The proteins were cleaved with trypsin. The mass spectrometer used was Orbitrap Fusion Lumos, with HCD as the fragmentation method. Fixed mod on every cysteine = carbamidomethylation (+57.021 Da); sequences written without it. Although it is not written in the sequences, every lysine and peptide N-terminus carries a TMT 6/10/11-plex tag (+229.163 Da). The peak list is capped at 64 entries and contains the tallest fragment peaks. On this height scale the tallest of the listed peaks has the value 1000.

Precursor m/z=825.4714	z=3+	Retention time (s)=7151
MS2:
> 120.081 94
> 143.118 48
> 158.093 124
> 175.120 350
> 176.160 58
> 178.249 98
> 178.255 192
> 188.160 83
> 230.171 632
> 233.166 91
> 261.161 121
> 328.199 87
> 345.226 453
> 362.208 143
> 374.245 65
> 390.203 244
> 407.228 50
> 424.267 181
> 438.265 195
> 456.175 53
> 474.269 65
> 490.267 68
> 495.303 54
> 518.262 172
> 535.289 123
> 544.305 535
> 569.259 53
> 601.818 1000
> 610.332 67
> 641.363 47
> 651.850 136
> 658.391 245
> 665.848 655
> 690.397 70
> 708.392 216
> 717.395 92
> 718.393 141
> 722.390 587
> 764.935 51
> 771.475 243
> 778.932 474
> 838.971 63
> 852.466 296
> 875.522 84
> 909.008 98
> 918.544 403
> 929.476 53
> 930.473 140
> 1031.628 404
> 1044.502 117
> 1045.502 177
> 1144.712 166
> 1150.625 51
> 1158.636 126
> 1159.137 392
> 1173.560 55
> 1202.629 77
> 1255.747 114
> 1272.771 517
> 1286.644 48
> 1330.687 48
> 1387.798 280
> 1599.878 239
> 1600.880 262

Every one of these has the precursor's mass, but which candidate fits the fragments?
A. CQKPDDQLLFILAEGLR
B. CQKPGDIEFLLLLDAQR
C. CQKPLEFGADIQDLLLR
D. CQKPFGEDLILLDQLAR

Choose A, CQKPDDQLLFILAEGLR.

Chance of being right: 99%
Labelled peaks: y1 (175.12), y3 (345.23), y4 (474.27), y6 (658.39), y7 (771.48), y8 (918.54), y9 (1031.63), y10 (1144.71), y11 (1272.77), y12 (1387.80), y14 (1599.88), b1 (390.20), b2 (518.26), b3 (875.52), b3++ (438.27), b5++ (544.31), b6 (1202.63), b6++ (601.82), b7 (1330.69), b7++ (665.85), b8++ (722.39), b9++ (778.93), b10++ (852.47), b11++ (909.01), y1-NH3 (158.09), y3-NH3 (328.20), y6-NH3 (641.36), y11-NH3 (1255.75), a1 (362.21), a2 (490.27), int(LF-CO) (233.17), int(LF) (261.16), int(LLF) (374.25), int(PDDQ) (456.18), int(PDDQL) (569.26), imm(F) (120.08), whole tag (230.17), y14 isotope (1600.88)